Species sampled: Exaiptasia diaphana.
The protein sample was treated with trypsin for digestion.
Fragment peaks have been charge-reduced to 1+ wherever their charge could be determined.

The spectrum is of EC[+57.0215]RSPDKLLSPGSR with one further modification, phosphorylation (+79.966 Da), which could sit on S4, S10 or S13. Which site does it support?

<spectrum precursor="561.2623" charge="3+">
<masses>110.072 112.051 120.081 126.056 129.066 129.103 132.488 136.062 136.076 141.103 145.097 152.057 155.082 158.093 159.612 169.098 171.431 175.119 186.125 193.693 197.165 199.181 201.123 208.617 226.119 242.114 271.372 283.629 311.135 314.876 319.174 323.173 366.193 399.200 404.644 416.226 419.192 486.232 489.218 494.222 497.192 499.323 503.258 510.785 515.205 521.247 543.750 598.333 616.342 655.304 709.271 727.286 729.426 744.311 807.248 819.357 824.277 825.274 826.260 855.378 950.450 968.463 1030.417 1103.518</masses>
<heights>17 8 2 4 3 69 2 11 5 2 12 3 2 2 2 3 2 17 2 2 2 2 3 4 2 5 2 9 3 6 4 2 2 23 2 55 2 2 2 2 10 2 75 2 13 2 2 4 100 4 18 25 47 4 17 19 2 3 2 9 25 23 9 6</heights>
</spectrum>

Compatible with y5 at 503.258, y6 at 616.342 and y7 at 729.426: S4. Not compatible: S10. The ion evidence from y4 at 416.226, y5 at 503.258 and y6 at 616.342 matches a modified S4 and not a modification on S13. Site = S4; peptide = EC[+57.0215]RS[+79.9663]PDKLLSPGSR.

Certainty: 0.99
Marked peaks: 175.119 = y1; 319.174 = y3; 416.226 = y4; 208.617 = y4²⁺; 503.258 = y5; 616.342 = y6; 729.426 = y7; 158.093 = y1-NH3; 399.200 = y4-NH3; 486.232 = y5-NH3; 598.333 = y6-H2O; 515.205 = b4-H3PO4; 727.286 = b6-H3PO4; 807.248 = b6-H2O; 855.378 = b7-H3PO4; 968.463 = b8-H3PO4; 155.082 = int. PG; 201.123 = int. LS; 242.114 = int. SPG